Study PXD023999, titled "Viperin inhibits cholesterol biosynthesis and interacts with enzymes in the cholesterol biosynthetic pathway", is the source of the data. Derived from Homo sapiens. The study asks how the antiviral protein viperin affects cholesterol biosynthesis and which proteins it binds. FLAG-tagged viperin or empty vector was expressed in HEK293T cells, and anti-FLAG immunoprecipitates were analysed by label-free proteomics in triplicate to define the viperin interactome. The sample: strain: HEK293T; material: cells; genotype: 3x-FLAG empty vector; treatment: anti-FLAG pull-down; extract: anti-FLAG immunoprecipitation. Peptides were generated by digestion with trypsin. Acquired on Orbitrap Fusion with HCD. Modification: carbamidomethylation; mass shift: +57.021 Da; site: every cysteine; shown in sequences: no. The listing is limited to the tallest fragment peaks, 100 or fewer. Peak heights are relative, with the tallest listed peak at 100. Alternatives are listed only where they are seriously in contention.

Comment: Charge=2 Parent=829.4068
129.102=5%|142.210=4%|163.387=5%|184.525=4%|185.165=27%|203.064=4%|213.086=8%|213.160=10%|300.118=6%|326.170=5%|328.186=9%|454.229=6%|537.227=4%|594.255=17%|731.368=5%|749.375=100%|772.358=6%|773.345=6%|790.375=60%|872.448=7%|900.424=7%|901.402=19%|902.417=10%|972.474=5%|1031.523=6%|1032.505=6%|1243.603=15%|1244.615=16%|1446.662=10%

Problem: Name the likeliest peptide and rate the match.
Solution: LVDSPDIQPVGTCEK (99%)

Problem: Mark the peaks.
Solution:
129.102,y1-18
185.165,a2
213.086,int PD
213.160,b2
300.118,int DSP
326.170,int PDI
328.186,b3
454.229,int PDIQ
537.227,y4
594.255,y5
772.358,y7-18
773.345,y7-17
790.375,y7
900.424,y8-18
901.402,y8-17
1031.523,y9
1243.603,y11
1244.615,y11 iso1